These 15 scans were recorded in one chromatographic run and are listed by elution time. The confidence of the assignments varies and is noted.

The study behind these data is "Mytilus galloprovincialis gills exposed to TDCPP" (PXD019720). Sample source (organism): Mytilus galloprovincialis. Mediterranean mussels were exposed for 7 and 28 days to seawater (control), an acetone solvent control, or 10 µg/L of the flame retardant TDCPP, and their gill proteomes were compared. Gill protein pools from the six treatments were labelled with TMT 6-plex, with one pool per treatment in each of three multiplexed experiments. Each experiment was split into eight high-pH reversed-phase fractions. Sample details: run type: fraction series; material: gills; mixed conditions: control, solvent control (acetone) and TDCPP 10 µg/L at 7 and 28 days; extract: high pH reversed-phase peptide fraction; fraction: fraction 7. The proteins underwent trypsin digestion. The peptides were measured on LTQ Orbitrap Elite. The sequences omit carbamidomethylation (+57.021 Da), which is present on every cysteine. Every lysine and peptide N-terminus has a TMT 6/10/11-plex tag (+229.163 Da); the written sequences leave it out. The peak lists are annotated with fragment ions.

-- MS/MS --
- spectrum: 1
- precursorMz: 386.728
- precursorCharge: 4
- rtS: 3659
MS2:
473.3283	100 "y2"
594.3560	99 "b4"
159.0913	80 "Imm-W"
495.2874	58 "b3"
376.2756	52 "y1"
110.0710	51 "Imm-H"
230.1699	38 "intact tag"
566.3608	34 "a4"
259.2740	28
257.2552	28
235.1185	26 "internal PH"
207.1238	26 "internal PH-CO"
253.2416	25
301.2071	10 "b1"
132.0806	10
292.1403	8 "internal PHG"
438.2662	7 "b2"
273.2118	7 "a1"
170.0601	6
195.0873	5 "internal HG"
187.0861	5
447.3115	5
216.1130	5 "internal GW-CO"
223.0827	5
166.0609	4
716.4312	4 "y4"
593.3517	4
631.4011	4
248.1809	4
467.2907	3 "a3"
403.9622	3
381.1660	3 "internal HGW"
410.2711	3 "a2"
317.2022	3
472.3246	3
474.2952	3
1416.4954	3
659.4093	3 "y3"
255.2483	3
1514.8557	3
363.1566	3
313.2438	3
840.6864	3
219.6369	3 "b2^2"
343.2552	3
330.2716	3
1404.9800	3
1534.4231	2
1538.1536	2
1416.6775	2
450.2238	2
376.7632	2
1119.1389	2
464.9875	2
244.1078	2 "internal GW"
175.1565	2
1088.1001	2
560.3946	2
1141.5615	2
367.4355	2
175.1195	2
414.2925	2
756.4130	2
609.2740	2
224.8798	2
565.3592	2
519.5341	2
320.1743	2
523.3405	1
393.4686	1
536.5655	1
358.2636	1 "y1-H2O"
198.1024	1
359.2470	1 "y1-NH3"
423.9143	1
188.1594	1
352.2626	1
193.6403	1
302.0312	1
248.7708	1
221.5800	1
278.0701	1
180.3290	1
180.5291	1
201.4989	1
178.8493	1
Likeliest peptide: AHGVPHGWPK, probability 0.99
Mods: only the fixed ones | Protein match: Cleavage and polyadenylation specificity factor subunit 5 (MGAL_10B010770, A0A8B6C639) | Protein positions: 7-16

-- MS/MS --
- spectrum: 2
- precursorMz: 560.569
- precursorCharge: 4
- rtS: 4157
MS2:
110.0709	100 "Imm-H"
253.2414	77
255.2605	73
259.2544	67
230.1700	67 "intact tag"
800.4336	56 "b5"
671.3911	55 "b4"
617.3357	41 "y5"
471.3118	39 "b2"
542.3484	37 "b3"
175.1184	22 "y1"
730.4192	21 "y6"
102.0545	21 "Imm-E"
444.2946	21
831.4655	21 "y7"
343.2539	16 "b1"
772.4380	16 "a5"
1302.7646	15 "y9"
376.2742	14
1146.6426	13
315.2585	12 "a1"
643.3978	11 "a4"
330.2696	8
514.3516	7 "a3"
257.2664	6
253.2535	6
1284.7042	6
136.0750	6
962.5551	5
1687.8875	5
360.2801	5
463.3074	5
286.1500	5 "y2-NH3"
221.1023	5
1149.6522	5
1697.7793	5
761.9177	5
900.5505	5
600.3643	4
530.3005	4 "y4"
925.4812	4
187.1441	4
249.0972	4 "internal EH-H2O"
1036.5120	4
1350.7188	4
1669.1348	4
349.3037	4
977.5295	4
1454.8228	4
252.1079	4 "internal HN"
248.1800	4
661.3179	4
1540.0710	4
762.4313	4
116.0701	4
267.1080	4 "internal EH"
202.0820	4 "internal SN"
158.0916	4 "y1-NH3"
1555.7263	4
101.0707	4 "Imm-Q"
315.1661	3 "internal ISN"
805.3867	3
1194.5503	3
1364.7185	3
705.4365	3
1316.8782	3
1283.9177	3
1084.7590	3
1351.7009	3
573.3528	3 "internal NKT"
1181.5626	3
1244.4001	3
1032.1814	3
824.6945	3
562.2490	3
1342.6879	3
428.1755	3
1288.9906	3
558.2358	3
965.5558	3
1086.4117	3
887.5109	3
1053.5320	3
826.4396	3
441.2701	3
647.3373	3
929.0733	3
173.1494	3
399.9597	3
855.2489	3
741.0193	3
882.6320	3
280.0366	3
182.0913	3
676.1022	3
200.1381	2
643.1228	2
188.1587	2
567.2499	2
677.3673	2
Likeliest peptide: IQAEEHNKTISNLQR, probability 0.99
Mods: only the fixed ones | Protein match: Rootletin (MGAL_10B030738, A0A8B6DTX0) | Protein positions: 446-460

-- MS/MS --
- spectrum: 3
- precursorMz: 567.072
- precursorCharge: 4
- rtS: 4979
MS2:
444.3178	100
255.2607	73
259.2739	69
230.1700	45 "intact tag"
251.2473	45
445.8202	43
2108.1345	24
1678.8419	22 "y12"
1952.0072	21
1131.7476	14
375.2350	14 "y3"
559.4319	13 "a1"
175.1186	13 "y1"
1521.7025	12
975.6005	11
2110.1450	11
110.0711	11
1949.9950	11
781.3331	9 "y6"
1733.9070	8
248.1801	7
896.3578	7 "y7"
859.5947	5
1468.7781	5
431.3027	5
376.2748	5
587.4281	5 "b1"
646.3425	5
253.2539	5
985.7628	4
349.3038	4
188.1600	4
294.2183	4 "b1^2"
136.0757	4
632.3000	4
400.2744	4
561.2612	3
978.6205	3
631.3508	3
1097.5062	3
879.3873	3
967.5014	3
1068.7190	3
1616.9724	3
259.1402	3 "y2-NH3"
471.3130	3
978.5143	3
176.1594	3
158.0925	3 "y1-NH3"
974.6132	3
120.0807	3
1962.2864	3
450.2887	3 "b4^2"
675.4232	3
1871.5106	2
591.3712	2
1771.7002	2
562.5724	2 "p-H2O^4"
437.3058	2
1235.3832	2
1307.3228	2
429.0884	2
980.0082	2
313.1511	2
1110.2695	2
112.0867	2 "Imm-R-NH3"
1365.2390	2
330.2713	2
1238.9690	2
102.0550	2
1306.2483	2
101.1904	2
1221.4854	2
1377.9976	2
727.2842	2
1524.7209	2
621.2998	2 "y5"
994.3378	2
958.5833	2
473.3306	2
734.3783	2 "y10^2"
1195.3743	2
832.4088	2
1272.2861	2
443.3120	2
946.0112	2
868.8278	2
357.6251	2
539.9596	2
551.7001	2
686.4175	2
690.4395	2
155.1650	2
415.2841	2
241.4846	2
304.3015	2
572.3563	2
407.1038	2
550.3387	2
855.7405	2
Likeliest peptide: KPNTIKDCMDVTR, probability 0.90
Mods: only the fixed ones | Protein match: Fibrinogen C-terminal domain-containing protein (MGAL_10B041705, A0A8B6FCI8) | Protein positions: 96-108

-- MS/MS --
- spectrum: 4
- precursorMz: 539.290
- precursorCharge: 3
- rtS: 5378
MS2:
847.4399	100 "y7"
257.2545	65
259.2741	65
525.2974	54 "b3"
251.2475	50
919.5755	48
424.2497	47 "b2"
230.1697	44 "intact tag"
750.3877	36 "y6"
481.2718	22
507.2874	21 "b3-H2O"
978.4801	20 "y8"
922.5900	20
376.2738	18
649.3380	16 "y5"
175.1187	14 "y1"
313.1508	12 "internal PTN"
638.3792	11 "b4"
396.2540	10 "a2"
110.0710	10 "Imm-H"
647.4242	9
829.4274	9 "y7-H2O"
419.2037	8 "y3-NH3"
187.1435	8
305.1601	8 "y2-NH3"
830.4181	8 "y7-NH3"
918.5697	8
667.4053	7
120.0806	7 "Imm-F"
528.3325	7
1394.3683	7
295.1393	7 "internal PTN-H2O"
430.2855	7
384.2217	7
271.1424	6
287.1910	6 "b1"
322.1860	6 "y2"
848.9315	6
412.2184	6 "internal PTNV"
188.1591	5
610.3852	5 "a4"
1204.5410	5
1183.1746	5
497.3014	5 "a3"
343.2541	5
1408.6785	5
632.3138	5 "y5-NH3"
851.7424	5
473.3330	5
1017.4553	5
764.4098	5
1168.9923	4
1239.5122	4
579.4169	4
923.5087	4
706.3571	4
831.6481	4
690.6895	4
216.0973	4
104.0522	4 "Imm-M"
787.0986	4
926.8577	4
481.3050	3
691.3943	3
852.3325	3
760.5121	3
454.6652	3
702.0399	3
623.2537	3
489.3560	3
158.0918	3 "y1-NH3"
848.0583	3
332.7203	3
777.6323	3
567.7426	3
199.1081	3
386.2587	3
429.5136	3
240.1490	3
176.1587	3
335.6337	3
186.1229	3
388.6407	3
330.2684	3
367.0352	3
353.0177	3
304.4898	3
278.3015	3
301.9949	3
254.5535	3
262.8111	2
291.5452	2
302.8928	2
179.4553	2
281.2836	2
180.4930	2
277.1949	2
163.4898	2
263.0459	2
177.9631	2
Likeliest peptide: GHTIMPTNVNFR, probability 0.99
Mods: only the fixed ones | Protein match: S-methyl-5'-thioadenosine phosphorylase (MGAL_10B008149, A0A8B6EJH7) | Protein positions: 59-70

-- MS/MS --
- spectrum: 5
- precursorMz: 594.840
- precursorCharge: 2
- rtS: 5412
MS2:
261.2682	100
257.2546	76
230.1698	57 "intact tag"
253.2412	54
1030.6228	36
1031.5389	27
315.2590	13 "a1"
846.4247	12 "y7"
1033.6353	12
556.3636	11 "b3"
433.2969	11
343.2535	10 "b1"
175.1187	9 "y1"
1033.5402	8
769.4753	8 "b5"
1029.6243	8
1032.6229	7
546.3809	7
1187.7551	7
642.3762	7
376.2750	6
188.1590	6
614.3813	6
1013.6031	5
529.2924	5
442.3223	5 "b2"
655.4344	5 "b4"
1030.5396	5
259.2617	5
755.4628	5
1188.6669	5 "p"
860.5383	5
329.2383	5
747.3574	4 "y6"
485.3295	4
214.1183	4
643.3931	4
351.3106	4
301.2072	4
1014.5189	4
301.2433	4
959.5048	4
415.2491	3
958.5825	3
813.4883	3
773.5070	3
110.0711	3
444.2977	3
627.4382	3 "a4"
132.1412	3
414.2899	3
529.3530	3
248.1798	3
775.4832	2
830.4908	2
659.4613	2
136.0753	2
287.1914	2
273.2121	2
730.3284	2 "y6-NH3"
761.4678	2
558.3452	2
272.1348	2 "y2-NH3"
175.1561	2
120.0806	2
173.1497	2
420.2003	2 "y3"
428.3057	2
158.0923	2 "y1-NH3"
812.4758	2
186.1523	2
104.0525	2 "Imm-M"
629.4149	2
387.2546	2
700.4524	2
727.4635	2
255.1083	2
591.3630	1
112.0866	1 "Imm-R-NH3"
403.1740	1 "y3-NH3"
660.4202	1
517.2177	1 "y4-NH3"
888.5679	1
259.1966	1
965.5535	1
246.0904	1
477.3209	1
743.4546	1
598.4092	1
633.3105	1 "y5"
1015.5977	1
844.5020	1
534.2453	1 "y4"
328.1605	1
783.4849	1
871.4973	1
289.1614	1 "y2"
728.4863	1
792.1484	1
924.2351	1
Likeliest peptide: IVNVNMNR, probability 0.90
Mods: only the fixed ones | Protein match: arginine--tRNA ligase (MGAL_10B017580, A0A8B6GWB0) | Protein positions: 190-197

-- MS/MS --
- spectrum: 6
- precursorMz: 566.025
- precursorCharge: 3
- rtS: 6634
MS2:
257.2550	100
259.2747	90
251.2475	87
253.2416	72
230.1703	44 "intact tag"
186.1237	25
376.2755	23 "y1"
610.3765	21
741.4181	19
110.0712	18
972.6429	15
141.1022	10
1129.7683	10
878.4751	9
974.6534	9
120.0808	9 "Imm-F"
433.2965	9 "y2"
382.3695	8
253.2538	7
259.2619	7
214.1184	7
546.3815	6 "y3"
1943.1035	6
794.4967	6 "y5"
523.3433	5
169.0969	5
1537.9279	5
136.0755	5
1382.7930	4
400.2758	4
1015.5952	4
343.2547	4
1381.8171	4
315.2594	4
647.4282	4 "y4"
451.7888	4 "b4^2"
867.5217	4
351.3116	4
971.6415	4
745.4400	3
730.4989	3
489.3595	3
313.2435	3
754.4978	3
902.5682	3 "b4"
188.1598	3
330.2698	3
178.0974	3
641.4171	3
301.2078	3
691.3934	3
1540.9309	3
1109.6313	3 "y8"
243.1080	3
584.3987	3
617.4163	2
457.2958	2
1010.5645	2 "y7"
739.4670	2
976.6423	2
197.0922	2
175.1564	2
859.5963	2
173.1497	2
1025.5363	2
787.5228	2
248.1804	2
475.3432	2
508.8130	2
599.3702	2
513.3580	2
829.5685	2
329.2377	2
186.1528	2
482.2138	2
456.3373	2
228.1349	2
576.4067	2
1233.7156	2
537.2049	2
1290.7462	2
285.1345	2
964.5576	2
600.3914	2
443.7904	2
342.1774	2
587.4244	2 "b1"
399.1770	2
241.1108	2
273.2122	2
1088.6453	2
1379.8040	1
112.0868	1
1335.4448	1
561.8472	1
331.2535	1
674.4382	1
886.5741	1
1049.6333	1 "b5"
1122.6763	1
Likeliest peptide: KVTDFTIGK, probability 0.90
Mods: only the fixed ones

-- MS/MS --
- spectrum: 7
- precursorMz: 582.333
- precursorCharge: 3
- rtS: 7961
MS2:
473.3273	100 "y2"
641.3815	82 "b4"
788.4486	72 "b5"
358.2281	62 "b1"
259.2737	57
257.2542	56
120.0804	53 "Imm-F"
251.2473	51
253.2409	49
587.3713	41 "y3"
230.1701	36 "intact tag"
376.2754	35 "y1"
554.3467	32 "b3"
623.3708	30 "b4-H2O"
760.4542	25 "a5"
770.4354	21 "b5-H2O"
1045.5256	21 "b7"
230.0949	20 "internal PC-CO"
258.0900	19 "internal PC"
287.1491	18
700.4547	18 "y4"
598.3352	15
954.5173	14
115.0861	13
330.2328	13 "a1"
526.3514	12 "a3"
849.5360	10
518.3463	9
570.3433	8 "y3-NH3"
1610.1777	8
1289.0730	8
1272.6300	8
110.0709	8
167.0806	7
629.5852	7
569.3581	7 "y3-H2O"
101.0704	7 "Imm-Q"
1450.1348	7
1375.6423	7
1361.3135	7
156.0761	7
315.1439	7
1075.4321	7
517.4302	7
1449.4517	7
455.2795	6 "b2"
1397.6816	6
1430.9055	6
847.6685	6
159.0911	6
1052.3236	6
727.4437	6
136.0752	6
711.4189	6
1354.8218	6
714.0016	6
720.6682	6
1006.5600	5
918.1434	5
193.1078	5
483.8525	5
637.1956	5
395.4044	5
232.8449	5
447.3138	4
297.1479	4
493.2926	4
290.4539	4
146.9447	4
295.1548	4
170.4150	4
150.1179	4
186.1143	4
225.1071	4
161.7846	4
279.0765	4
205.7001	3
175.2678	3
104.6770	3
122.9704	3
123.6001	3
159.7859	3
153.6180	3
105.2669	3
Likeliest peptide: QPVSFPCINPK, probability 0.99
Mods: only the fixed ones | Protein match: Copine-3 (MGAL_10B054994, A0A8B6HA48) | Protein positions: 247-257

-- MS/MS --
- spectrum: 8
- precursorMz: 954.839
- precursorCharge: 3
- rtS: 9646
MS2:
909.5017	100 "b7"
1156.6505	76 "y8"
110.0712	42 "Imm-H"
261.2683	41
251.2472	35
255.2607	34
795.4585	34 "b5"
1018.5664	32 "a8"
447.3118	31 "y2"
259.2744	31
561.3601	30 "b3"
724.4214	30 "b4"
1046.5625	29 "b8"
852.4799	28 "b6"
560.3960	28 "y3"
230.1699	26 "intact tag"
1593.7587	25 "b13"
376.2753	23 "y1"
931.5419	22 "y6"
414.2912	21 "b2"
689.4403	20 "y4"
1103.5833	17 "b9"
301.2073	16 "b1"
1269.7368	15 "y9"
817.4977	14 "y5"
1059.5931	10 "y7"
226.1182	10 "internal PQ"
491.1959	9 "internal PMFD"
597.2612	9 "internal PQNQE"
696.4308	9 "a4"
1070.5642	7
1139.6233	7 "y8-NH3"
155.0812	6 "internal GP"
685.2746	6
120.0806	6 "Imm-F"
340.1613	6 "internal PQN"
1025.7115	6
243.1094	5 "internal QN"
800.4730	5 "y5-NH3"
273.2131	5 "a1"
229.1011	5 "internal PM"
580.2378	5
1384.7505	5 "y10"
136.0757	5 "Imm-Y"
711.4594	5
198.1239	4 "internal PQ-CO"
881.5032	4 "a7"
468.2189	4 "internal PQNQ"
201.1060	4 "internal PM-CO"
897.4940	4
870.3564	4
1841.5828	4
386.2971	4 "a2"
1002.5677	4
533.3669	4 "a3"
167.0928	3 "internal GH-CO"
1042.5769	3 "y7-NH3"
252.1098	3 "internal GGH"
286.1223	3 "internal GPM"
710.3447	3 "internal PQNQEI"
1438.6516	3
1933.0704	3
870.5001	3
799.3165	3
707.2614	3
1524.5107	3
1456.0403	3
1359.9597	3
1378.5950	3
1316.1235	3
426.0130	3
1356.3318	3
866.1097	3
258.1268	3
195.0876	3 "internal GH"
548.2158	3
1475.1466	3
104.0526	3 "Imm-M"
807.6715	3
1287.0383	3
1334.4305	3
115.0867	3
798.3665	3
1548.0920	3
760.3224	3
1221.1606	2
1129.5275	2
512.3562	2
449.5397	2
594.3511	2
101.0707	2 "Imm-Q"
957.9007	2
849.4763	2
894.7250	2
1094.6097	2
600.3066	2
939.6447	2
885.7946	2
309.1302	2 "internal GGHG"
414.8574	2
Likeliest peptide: AIFYAGGHGPMFDLPQNQEIAK, probability 0.99
Mods: only the fixed ones | Protein match: DJ-1/PfpI domain-containing protein (MGAL_10B009790, A0A8B6DHR2) | Protein positions: 116-137

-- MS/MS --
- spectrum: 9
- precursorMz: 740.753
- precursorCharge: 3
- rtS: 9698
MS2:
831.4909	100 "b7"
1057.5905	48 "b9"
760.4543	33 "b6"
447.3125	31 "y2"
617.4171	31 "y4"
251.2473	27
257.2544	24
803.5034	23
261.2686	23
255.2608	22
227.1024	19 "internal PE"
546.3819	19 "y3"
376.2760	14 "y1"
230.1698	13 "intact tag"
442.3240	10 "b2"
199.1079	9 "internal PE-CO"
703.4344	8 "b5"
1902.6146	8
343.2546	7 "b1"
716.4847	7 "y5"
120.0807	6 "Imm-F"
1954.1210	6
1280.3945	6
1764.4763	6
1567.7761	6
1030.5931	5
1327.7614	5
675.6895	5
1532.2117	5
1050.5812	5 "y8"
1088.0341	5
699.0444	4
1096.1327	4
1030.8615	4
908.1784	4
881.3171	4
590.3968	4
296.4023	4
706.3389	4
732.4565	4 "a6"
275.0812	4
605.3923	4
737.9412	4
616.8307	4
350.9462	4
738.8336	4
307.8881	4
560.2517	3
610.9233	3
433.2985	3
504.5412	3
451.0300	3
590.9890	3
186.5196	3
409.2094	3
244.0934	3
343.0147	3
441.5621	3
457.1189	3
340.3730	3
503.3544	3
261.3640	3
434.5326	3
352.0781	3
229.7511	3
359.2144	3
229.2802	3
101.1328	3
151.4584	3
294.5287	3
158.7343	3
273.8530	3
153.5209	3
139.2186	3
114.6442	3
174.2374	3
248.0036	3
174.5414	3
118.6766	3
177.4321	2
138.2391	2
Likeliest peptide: IVFGGGAPEISCSVAVAK, probability 0.99
Mods: only the fixed ones | Protein match: T-complex protein 1 subunit epsilon (MGAL_10B076912, A0A8B6BGH3) | Protein positions: 418-435

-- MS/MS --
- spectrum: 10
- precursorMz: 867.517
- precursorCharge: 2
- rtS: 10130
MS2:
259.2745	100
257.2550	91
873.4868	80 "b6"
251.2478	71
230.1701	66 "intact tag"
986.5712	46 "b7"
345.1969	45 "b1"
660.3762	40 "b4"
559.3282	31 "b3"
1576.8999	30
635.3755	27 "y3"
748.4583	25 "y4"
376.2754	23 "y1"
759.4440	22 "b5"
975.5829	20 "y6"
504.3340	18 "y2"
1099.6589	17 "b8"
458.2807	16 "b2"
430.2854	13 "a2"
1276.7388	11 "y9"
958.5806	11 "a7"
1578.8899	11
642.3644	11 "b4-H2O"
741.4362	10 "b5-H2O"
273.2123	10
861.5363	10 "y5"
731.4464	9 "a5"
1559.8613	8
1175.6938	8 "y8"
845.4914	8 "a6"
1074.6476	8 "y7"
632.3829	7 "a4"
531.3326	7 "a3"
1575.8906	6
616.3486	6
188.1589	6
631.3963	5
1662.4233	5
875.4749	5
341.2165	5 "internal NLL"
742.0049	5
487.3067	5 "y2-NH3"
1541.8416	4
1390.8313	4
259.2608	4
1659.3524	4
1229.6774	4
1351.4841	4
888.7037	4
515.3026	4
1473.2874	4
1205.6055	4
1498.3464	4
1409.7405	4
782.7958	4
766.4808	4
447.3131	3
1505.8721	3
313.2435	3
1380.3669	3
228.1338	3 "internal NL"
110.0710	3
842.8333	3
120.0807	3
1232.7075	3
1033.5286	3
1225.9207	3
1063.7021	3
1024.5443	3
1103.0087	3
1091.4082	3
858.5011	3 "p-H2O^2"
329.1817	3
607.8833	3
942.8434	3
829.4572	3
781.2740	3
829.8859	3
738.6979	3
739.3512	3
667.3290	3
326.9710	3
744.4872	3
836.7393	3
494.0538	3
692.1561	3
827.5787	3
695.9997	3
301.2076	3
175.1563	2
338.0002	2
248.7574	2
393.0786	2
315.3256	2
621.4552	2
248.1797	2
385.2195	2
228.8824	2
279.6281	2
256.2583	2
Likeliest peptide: DLTTVNLLMQK, probability 0.99
Mods: only the fixed ones | Protein match: Spectrin beta chain (MGAL_10B079156, A0A8B6DFL6) | Protein positions: 1410-1420

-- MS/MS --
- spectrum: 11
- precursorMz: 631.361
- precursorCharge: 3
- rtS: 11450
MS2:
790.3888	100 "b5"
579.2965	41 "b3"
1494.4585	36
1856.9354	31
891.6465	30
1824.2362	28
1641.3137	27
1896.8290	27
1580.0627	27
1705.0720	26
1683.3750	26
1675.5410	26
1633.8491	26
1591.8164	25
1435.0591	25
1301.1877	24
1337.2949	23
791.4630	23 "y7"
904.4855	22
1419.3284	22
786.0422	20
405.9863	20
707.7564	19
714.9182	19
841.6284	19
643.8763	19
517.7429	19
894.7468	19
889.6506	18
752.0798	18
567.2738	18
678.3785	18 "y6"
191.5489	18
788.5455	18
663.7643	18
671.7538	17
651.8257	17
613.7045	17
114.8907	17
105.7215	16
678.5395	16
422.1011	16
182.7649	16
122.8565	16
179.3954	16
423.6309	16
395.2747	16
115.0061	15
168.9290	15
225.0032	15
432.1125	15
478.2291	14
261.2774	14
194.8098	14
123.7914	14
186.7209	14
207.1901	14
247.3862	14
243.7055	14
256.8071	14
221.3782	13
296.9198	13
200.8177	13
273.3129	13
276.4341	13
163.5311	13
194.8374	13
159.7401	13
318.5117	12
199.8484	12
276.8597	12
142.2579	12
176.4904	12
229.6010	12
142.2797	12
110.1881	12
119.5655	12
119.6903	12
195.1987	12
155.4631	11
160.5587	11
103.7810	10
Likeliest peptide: DYAPNIVVLITTSTR, probability 0.90
Mods: only the fixed ones | Protein match: Collagen, type VI, alpha (MGAL_10B022863, A0A8B6H779) | Protein positions: 5910-5924

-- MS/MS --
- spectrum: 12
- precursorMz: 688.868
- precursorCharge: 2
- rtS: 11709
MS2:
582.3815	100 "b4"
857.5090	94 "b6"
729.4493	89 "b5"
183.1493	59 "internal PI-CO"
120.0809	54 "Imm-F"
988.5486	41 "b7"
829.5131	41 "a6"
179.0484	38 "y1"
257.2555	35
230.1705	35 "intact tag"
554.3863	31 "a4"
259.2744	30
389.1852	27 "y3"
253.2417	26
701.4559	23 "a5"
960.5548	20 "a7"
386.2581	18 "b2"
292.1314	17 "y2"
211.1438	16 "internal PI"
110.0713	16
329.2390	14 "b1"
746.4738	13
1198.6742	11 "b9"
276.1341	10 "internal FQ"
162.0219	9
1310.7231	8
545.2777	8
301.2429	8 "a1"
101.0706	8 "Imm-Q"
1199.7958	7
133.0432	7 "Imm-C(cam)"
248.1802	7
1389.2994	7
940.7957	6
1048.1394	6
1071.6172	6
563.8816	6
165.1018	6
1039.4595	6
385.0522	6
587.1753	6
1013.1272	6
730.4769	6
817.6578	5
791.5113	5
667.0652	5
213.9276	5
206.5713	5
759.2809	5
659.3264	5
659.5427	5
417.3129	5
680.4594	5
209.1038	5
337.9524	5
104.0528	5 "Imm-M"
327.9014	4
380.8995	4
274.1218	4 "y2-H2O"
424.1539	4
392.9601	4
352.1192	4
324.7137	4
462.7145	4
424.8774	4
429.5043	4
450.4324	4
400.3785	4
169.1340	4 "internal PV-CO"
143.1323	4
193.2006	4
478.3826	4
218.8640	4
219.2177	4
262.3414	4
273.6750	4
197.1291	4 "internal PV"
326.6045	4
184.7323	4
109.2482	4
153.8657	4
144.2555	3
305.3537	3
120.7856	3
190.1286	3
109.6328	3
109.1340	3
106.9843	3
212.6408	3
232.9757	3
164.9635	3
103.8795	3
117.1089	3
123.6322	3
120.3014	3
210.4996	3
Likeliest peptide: VGPVFQMPIC, probability 0.99
Mods: only the fixed ones | Protein match: Tektin (MGAL_10B037938, A0A8B6HQ37) | Protein positions: 480-489

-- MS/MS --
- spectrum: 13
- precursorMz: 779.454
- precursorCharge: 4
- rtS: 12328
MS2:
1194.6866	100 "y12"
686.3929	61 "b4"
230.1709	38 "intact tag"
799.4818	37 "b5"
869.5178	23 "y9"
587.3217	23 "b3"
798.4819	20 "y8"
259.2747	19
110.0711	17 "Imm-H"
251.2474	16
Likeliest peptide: LDEVLQSLEGLHKPLDAPGGSVLLR, probability 0.90
Mods: only the fixed ones | Protein match: E3 ubiquitin-protein ligase HUWE1 (MGAL_10B058464, A0A8B6D2Q9) | Protein positions: 877-901

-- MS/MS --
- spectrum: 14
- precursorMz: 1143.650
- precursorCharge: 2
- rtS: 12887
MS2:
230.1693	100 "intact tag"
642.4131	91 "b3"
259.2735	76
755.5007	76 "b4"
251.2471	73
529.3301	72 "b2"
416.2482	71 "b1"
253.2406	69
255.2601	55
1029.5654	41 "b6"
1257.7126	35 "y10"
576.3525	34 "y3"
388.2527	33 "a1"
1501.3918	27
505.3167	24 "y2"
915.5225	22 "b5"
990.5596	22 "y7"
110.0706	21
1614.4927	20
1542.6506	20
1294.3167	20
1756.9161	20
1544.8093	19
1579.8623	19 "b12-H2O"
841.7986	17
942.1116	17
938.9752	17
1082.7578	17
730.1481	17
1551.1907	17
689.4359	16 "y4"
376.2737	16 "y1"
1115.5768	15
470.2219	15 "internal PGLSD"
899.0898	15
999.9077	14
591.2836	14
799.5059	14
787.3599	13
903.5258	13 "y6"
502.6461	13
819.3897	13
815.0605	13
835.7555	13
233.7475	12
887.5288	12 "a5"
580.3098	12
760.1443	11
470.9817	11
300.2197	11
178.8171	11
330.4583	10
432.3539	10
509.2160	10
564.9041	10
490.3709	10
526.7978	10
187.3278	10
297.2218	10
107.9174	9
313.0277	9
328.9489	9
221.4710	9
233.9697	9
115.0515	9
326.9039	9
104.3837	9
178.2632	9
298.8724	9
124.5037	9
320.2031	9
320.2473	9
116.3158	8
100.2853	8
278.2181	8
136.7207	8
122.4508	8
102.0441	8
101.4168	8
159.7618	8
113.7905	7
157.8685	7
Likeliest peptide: WLLLCNPGLSDVIAEK, probability 0.99
Mods: only the fixed ones | Protein match: Alpha-1,4 glucan phosphorylase (MGAL_10B047227, A0A8B6CW94) | Protein positions: 493-508

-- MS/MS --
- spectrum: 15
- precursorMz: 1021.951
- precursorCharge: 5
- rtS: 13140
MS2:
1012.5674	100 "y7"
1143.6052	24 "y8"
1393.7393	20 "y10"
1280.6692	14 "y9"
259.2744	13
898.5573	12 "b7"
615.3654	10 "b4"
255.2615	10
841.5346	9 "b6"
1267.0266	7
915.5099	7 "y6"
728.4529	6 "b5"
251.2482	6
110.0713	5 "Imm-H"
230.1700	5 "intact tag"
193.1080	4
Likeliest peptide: VTANLIGVEDEKEHPDLVFTQTQGSIVSFVIHMPATGFYK, probability 0.60